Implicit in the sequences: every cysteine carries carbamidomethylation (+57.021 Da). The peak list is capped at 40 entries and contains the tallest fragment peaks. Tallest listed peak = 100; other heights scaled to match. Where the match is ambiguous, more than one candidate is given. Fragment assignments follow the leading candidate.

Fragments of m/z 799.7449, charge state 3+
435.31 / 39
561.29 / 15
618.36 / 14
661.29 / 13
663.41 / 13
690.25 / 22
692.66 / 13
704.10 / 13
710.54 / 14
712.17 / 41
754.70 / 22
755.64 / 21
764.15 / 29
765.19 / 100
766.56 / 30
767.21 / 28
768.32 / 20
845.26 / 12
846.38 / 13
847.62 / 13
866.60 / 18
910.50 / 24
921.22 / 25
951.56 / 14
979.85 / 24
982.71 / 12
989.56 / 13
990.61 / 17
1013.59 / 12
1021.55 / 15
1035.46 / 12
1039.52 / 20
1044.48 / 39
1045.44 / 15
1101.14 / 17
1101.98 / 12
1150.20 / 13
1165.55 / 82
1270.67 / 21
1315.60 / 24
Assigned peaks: y(7) (846.38) | y(13)^2 (766.56) | y(17)^2 (979.85) | y(18)^2 (1044.48) | y(19)^2 (1101.14) | b(13)^2 (712.17) | y(11)-17 (1270.67) | y(15)^2 or b(8) (866.60)
Best match: VPLEVQEADEAKLQ[+0.9840]QTEAELR (very low); alternatively VPLEVQEADEAKLQQ[+0.9840]TEAELR (very low); alternatively VPLEVQ[+0.9840]EADEAKLQQTEAELR (very low)
Localization is not certain.
Neutral mass: 2396.213 Da

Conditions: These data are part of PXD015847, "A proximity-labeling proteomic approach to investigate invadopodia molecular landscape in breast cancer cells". The sample under study is from Homo sapiens. Sample conditions: strain: MDA-MB-231; material: cells; extract: avidin pulldown of biotinylated proteins. Proteins were subjected to digestion with trypsin. Recorded on LTQ Orbitrap Velos. Fragment masses are of low resolution, good to about 0.5 m/z.